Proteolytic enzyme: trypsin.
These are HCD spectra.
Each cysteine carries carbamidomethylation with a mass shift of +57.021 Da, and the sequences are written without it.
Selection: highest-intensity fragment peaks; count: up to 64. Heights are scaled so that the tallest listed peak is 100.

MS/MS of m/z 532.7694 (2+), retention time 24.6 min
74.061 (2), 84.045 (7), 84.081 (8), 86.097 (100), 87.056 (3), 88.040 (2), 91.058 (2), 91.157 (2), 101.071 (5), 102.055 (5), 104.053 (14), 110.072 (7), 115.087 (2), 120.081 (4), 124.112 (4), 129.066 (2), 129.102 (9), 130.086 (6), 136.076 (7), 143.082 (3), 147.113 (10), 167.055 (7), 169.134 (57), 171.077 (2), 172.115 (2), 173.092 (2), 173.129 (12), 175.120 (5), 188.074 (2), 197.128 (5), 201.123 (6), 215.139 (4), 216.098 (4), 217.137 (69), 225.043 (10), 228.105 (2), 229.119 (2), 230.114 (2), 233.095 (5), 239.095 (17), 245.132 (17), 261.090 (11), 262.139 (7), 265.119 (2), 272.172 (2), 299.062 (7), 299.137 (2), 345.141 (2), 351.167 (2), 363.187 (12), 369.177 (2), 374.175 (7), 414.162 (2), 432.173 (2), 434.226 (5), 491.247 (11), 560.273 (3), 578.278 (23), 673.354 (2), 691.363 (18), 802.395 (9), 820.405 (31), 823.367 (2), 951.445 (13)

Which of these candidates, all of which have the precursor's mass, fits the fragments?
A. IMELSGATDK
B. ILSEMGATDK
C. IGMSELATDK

A.

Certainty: 99%
Fragment assignments: 74.061 imm. T, 84.045 imm. E-H2O, 84.081 imm. K-NH3, 86.097 imm. L/I, 88.040 imm. D, 101.071 internal-GA-CO, 102.055 imm. E, 104.053 imm. M, 129.066 internal-GA, 129.102 y1-H2O, 130.086 y1-NH3, 147.113 y1, 173.092 internal-AT, 173.129 internal-LS-CO, 201.123 internal-LS, 216.098 internal-SGA, 217.137 a2, 230.114 internal-GAT, 233.095 internal-ME-CO, 245.132 b2, 261.090 internal-ME, 262.139 y2, 345.141 internal-GATD, 363.187 y3, 374.175 b3, 434.226 y4, 491.247 y5, 560.273 y6-H2O, 578.278 y6, 673.354 y7-H2O, 691.363 y7, 802.395 y8-H2O, 820.405 y8, 951.445 y9